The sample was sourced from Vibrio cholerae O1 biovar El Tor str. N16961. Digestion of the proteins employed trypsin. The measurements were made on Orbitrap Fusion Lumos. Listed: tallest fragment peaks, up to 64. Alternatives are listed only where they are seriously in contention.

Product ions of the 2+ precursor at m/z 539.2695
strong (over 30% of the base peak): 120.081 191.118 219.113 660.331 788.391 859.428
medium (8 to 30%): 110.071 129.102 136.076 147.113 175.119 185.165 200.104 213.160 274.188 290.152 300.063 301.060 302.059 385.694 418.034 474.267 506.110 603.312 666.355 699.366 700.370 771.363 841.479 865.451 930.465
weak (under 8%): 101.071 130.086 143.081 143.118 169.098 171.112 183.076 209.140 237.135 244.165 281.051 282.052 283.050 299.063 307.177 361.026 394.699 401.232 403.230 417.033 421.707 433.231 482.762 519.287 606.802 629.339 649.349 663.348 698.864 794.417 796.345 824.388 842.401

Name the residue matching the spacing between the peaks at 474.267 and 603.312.
The step is 129.045; glutamate (E) has residue mass 129.043 and matches it.

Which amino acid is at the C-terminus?
Arginine, symbol R.

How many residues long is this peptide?
The peptide is 10 residues long.

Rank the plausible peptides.
FAAQGEAEVR
Assignment confidence: 0.99

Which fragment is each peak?
660.331 = y6, 859.428 = y8, 219.113 = b2, 120.081 = F immonium, 191.118 = a2, 788.391 = y7, 175.119 = y1, 274.188 = y2, 474.267 = y4, 290.152 = b3, 771.363 = y7-NH3, 930.465 = y9, 200.104 = internal-AQ, 603.312 = y5, 385.694 = y7-H2O^2, 101.071 = Q immonium, 403.230 = y3, 394.699 = y7^2, 421.707 = y8-NH3^2, 143.081 = internal-AA, 842.401 = y8-NH3

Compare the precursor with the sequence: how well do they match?
The computed m/z is 539.2698; the error is therefore -0.6 ppm.

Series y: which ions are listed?
y1, y2, y3, y4, y5, y6, y7, y8 and y9.

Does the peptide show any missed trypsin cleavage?
There are none.

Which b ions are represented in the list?
b2 and b3.